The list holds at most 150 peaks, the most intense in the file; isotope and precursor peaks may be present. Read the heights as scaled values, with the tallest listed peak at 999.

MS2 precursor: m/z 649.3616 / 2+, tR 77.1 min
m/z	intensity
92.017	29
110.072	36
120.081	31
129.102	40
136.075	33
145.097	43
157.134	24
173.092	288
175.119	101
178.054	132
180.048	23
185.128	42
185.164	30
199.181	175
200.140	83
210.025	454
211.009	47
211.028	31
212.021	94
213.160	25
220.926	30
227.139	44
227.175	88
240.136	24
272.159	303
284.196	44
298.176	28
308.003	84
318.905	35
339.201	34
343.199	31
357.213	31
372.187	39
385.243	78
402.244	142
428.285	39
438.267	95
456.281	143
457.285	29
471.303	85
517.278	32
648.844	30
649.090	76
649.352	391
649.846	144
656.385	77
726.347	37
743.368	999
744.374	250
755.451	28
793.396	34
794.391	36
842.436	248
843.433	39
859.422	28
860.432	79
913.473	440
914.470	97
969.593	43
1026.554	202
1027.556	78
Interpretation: TAVLAVPEDGVAR
Match confidence: 0.99
Mods: none | Theoretical neutral mass: 1296.7038 Da | Cleavages seen: 8 of 12 | Protein match: RcpC (rcpC, Q9HW95) | Protein positions: 207-219 | Stretches of unproven order: T1-A2, P7-E8, G10-A12
Assignments: [(743.368, "y7"), (913.473, "y9"), (272.159, "b3"), (173.092, "b2"), (744.374, "y7 isotope"), (842.436, "y8"), (1026.554, "y10"), (456.281, "b5"), (402.244, "y4"), (175.119, "y1"), (914.470, "y9 isotope"), (438.267, "b5-H2O"), (385.243, "b4"), (1027.556, "y10 isotope"), (284.196, "int(AVL)"), (145.097, "a2"), (185.128, "int(LA)"), (372.187, "y7(2+)"), (428.285, "a5"), (843.433, "y8 isotope"), (726.347, "y7-NH3"), (517.278, "y5"), (185.164, "int(VL-CO)"), (457.285, "b5 isotope"), (213.160, "int(VL)"), (157.134, "int(LA-CO)")]

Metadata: The sample originates from Pseudomonas aeruginosa PAO1. Sample details: strain: PAO1; material: cell lysate; medium: iron-starvation medium. Digestion of the proteins employed trypsin. Data acquired on Q Exactive.